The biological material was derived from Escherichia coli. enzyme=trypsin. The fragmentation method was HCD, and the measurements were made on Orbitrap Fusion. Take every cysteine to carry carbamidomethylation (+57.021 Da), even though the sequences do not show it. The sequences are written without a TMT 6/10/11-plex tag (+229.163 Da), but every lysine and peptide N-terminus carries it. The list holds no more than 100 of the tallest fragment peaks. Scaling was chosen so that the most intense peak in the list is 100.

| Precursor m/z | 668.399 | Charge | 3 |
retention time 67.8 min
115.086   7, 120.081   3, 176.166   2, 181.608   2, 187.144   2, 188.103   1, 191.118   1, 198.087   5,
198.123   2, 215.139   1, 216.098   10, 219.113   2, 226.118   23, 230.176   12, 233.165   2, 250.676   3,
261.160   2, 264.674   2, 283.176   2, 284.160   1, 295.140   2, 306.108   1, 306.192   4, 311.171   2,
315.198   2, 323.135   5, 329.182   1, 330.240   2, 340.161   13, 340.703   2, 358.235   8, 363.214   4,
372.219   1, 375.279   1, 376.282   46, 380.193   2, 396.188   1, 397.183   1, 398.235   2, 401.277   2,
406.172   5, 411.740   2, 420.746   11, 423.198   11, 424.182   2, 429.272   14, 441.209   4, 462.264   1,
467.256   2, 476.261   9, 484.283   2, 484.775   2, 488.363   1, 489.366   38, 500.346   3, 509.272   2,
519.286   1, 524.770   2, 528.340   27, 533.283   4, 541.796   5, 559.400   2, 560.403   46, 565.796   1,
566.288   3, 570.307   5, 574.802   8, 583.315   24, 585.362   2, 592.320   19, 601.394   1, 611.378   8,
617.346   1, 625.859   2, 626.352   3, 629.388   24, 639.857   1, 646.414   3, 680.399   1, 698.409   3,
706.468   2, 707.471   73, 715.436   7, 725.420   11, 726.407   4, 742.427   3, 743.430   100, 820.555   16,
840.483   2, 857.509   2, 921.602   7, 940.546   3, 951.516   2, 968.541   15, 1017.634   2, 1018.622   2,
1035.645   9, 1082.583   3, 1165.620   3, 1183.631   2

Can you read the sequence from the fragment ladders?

From precursor m/z 668.399 and charge 3+, the neutral mass comes to 2002.175 Da.

y fragments, read from the C-terminus, starting with one water and one proton (19.018):
y1 376.282: +357.264 = K(+229.16)
y2 489.366: +113.084 = L/I
y3 560.403: +71.037 = A
y4 707.471: +147.068 = F
y5 820.555: +113.084 = L/I
y6 921.602: +101.047 = T
y7 1035.645: +114.043 = N
Last y -> MH+ (whole peptide): 967.54 = a stretch that the mass alone does not identify

Here is the b series, read from the N-terminus and starting from a proton (1.007):
b1 358.235: +357.228 = Q with the terminal +229.16
b2 429.272: +71.037 = A
b3 528.340: +99.068 = V
b4 629.388: +101.048 = T
b5 743.430: +114.042 = N
b6 840.483: +97.053 = P
b7 968.541: +128.058 = Q
b8 1082.583: +114.042 = N
b9 1183.631: +101.048 = T

Assigned peptide QAVTNPQNTLFAIK, theoretical mass 2002.162 Da. The mass differences alone cannot distinguish L from I.

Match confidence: secure
Annotated peaks: 376.282 (y1); 489.366 (y2); 560.403 (y3); 707.471 (y4); 820.555 (y5); 921.602 (y6); 1035.645 (y7); 358.235 (b1); 429.272 (b2); 528.340 (b3); 629.388 (b4); 743.430 (b5); 840.483 (b6); 968.541 (b7); 1082.583 (b8); 1183.631 (b9); 1017.634 (y7-H2O); 1018.622 (y7-NH3); 611.378 (b4-H2O); 725.420 (b5-H2O); 726.407 (b5-NH3); 951.516 (b7-NH3); 1165.620 (b9-H2O); 330.240 (a1); 401.277 (a2); 500.346 (a3); 601.394 (a4); 715.436 (a5); 940.546 (a7); 187.144 (int(TL-CO)); 188.103 (int(TN-CO)); 191.118 (int(FA-CO)); 198.087 (int(TN-H2O)); 198.123 (int(PQ-CO)); 215.139 (int(TL)); 216.098 (int(TN)); 219.113 (int(FA)); 226.118 (int(PQ)); 233.165 (int(LF-CO)); 261.160 (int(LF)); 311.171 (int(NTL-H2O)); 329.182 (int(NTL)); 340.161 (int(NPQ)); 441.209 (int(TNPQ)); 120.081 (immonium F)